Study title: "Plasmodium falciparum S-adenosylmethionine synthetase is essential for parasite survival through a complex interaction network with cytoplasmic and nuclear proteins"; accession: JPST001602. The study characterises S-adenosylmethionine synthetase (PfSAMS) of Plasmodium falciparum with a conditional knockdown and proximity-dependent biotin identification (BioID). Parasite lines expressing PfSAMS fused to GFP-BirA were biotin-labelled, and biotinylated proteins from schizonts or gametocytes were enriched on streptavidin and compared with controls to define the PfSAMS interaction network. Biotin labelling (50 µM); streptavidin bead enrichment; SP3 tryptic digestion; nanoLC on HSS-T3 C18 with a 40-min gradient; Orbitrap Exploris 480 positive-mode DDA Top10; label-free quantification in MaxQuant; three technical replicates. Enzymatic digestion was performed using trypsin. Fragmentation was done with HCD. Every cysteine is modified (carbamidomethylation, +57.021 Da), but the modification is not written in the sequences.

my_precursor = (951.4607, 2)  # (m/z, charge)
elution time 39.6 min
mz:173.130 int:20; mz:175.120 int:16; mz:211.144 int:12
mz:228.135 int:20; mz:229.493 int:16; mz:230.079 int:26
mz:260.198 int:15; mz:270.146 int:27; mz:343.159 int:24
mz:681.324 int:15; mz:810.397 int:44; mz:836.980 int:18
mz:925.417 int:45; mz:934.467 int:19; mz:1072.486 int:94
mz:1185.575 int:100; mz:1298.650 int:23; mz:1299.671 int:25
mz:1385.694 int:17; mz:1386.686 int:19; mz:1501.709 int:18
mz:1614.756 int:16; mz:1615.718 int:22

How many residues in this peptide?
Residues: 16.

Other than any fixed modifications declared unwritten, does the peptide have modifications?
No, none to report.

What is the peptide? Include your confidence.
1. SSINDSIIFDLNYMNR [99%]

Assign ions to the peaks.
175.120 = y1, 810.397 = y6, 925.417 = y7, 1072.486 = y8, 1185.575 = y9, 1298.650 = y10, 1385.694 = y11, 1614.756 = y13, 270.146 = b3-H2O, 228.135 = int. IN, 230.079 = int. ND, 343.159 = int. IND, 1386.686 = y11 13C

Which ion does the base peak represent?
It is y9 at m/z 1185.575: the last 9 residues (IFDLNYMNR), charge 1+.

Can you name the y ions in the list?
y1, y6, y7, y8, y9, y10, y11 and y13.

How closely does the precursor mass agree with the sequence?
Calc. m/z 951.4567, error +4.2 ppm.